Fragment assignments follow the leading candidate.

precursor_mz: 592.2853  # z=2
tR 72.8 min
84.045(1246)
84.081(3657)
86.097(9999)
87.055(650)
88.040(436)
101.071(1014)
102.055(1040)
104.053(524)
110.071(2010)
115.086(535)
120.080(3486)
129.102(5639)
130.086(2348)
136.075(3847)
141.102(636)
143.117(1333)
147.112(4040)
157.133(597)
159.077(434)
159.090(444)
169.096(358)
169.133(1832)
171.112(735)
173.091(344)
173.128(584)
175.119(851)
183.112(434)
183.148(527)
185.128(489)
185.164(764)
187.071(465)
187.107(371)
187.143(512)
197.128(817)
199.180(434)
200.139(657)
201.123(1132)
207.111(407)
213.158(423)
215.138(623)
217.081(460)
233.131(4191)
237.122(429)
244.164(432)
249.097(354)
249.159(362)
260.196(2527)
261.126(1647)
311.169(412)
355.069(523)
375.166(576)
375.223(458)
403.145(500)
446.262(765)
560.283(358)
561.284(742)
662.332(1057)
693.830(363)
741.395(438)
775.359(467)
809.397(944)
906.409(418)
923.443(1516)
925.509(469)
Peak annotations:
147.112: y1
260.196: y2
375.223: y3
446.262: y4
561.284: y5
662.332: y6
809.397: y7
923.443: y8
261.126: b2
375.166: b3
129.102: y1-H2O
130.086: y1-NH3
906.409: y8-NH3
197.128: b2-CH4SO
311.169: b3-CH4SO
233.131: a2
560.283: prec-CH4SO²⁺
159.077: internal-DA-CO
187.071: internal-DA
217.081: internal-TD
403.145: internal-TDAD
84.081: immonium K-NH3
86.097: immonium L/I
87.055: immonium N
88.040: immonium D
104.053: immonium M
120.080: immonium F
Assignment: M[+15.9949]LNFTDADLK
Assignment confidence: firm, 99%
PTMs: oxidation on M1
Theoretical neutral mass: 1182.5591 Da
Explained intensity: 64%
Cleavages seen: 8 of 9
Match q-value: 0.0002

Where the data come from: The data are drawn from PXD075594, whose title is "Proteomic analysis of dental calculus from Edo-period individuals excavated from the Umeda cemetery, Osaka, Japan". Palaeoproteomic analysis of dental calculus from premodern commoners buried in an urban cemetery, used to identify dietary proteins and assess the accessibility of food items. Calculus from each individual was extracted separately, and EDTA and pellet fractions were analysed by LC-MS/MS alongside bone collagen stable isotope analysis. Sample details: organism: Homo sapiens; material: dental calculus (archaeological). Enzyme: trypsin. The instrument was Q Exactive Plus, and the fragmentation method was HCD.